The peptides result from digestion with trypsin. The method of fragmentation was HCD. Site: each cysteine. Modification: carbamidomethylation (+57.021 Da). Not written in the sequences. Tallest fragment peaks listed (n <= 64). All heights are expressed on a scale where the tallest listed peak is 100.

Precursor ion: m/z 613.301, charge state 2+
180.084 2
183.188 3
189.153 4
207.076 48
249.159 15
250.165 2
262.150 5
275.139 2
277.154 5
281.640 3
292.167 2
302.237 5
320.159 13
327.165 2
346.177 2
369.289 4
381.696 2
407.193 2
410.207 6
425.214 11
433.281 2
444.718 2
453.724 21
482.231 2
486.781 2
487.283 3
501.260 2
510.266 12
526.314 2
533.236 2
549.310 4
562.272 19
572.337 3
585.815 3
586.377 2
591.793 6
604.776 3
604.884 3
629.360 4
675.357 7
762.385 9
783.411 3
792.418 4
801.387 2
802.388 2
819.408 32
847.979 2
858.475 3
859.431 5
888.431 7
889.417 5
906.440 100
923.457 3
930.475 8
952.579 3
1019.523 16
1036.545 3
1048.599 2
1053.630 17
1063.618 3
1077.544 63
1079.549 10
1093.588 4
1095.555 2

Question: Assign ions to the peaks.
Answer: {"262.150": "y2", "425.214": "y3", "562.272": "y4", "675.357": "y5", "762.385": "y6", "381.696": "y6²⁺", "819.408": "y7", "410.207": "y7²⁺", "906.440": "y8", "453.724": "y8²⁺", "1019.523": "y9", "510.266": "y9²⁺", "207.076": "b1", "320.159": "b2", "407.193": "b3", "801.387": "b7", "802.388": "y7-NH3", "888.431": "y8-H2O", "889.417": "y8-NH3", "444.718": "y8-H2O²⁺", "501.260": "y9-H2O²⁺", "533.236": "b5-H2O", "292.167": "a2"}

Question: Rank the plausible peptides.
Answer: (+43.01)-YISGSIHYSR
How sure: confident

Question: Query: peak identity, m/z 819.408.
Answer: The peak at m/z 819.408 is assigned to y7, which represents the last 7 residues (GSIHYSR), charge 1+.

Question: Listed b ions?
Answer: b1, b2, b3 and b7.

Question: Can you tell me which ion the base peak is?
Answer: Ion y8 is the peak at m/z 906.440: the last 8 residues (SGSIHYSR), charge 1+.